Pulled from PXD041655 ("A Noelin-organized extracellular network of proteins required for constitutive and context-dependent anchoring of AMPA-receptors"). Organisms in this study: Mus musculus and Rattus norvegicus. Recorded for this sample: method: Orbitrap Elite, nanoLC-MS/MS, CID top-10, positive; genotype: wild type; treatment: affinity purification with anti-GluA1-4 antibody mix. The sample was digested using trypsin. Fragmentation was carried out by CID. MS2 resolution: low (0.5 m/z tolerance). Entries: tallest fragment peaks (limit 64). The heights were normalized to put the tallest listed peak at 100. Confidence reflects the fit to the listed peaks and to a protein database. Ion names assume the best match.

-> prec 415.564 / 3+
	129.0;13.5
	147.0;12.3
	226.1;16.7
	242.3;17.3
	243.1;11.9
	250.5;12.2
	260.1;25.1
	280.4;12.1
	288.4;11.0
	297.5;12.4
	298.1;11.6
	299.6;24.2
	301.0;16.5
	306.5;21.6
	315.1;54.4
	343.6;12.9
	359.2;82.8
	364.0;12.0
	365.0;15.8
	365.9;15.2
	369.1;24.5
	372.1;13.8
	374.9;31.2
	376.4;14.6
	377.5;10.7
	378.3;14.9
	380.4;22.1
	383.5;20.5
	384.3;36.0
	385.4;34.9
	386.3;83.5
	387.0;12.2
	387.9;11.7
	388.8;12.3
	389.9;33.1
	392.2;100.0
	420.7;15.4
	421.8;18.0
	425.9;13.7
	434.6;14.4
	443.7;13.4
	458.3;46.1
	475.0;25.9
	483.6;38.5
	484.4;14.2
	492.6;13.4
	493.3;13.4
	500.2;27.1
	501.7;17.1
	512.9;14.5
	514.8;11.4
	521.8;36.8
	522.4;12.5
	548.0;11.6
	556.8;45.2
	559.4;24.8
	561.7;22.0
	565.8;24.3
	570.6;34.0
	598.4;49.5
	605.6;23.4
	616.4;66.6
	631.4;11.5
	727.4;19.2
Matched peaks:
  147.0 y1
  260.1 y2
  359.2 y3
  458.3 y4
  559.4 y5
  280.4 y5(2+)
  616.4 y6
  501.7 y9(2+)
  565.8 y10(2+)
  372.1 b3
  500.2 b4
  315.1 b5(2+)
  343.6 b6(2+)
  443.7 b8(2+)
  129.0 y1-18
  226.1 b2-17
Likeliest peptide: NKEQEGTVVLK - 99%
PTMs: none; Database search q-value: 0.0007; Protein match: Intersectin-1 (Itsn1, Q9Z0R4); Species: Mus musculus; Precursor neutral mass: 1243.670 Da